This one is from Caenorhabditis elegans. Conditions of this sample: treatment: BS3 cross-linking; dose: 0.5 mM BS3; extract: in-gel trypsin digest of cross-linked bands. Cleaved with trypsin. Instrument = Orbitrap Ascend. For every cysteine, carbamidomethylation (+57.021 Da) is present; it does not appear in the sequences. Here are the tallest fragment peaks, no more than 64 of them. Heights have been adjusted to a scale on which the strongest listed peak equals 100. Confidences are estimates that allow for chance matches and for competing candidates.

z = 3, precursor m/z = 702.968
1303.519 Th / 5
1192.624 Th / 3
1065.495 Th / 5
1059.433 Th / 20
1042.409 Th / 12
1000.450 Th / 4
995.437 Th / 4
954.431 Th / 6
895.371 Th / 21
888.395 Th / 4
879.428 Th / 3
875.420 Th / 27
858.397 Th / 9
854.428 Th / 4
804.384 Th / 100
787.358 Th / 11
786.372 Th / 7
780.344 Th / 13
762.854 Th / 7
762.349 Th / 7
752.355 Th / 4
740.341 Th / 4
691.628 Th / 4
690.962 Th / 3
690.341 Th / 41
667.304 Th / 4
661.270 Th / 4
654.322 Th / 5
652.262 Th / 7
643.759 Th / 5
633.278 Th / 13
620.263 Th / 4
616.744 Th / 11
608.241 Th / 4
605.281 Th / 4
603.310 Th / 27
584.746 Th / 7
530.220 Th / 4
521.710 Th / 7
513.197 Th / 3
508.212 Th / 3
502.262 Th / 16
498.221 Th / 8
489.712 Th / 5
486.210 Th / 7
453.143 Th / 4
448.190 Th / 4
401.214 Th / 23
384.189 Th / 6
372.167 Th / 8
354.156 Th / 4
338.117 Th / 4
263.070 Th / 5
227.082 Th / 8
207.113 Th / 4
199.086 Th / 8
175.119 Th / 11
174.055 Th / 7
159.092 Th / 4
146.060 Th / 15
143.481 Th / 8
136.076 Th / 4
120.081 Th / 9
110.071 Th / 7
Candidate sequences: {"SFHNFFDM(+15.99)W(+3.99)ANSTTPER": "90%"}
Modified residues: oxidation on M8 and oxidation to kynurenine on W9; Share of listed intensity explained: 72%; From protein: Condensin complex subunit capg-1 (capg-1, G5EFJ4); Residues: 893-909; Precursor neutral mass: 2105.882 Da
Fragment annotation:
immonium H 110.07
immonium F 120.08
immonium W 159.09
y1 175.12
a2 207.11
DM(+15.99) internal 263.07
M(+15.99)W(+3.99) internal 338.12
b3-H2O 354.16
b3 372.17
y3-NH3 384.19
y3 401.21
b7^2 448.19
DM(+15.99)W(+3.99) internal 453.14
b4 486.21
y4 502.26
b8-NH3^2 513.20
b8^2 521.71
y5 603.31
a5 605.28
b9^2 616.74
b5 633.28
b10^2 652.26
y6 690.34
a6 752.36
b6 780.34
y7-H2O 786.37
y7-NH3 787.36
y7 804.38
y8-NH3 858.40
y8 875.42
b7 895.37
b8 1042.41
y9 1065.50
b10 1303.52